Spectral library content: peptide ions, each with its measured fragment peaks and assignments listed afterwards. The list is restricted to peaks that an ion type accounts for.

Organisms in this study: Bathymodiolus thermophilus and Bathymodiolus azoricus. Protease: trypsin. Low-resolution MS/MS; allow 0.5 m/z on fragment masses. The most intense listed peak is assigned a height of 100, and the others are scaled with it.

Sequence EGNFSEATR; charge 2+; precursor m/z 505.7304
169.09	2	b2-H2O
175.08	12	y1
276.29	25	y2
283.20	26	b3-H2O
347.33	47	y3
430.22	56	b4-H2O
431.15	11	b4-H2O isotope
448.24	10	b4
459.24	10	y4-NH3
476.31	47	y4
477.28	9	y4 isotope
496.96	93	parent-H2O++
517.26	13	b5-H2O
535.25	3	b5
545.31	5	y5-H2O
563.32	100	y5
564.32	28	y5 isotope
646.33	7	b6-H2O
664.36	3	b6
710.47	19	y6
711.51	6	y6 isotope
717.40	12	b7-H2O
818.40	11	b8-H2O
Confidence: 0.99

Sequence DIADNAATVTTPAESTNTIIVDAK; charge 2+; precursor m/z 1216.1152
432.42	3	y4
545.46	6	y5
671.48	5	b7
754.39	6	b8-H2O
853.53	11	b9-H2O
871.65	18	b9
873.64	3	y8
954.56	7	b10-H2O
972.57	4	b10
1044.60	5	y10-NH3
1055.56	17	b11-H2O
1061.65	6	y10
1062.65	4	y10 isotope
1073.68	5	b11
1074.50	3	b11 isotope
1341.75	3	y13-NH3
1358.79	100	y13
1359.81	44	y13 isotope
1439.81	3	b15-H2O
1459.96	42	y14
1460.86	9	y14 isotope
1560.90	66	y15
1561.89	72	y15 isotope
1660.03	17	y16
1661.01	17	y16 isotope
1832.05	5	y18
1833.02	5	y18 isotope
1869.06	4	b19-H2O
1870.04	5	b19-NH3
1871.03	4	b19-NH3 isotope
1886.99	7	b19
1903.21	6	y19
Confidence: 0.99

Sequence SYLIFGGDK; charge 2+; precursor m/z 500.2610
223.14	40	a2
251.18	38	b2
319.29	5	y3
364.27	27	b3
365.41	5	b3 isotope
376.39	13	y4
377.35	3	y4 isotope
449.44	8	a4
477.33	25	b4
478.28	5	b4 isotope
491.09	15	parent-H2O++
523.26	41	y5
524.22	8	y5 isotope
606.48	3	b5-H2O
624.39	6	b5
625.43	1	b5 isotope
636.37	49	y6
637.39	14	y6 isotope
749.53	100	y7
750.59	29	y7 isotope
Confidence: 0.99

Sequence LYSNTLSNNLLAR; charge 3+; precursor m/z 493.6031
175.17	34	y1
246.32	22	y2
249.22	22	a2
346.86	45	b6++
359.42	100	y3
360.43	25	y3 isotope
394.23	42	y7++
472.42	30	y4
560.82	84	b10++
579.36	41	b5
586.45	15	y5
692.44	14	b6
787.50	37	y7
788.64	15	y7 isotope
1007.58	30	b9
Confidence: 0.99

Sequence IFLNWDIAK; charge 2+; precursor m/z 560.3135
233.20	28	a2
261.22	31	b2
331.40	2	y3
374.33	8	b3
375.26	2	b3 isotope
430.53	5	y7++
446.35	7	y4
447.42	3	y4 isotope
488.25	5	b4
551.10	14	parent-H2O++
632.46	12	y5
633.46	3	y5 isotope
674.52	4	b5
746.49	35	y6
747.50	17	y6 isotope
859.52	100	y7
860.51	45	y7 isotope
973.58	3	b8
974.57	2	b8 isotope
988.53	3	y8-H2O
1006.57	7	y8
1007.57	4	y8 isotope
Confidence: 0.99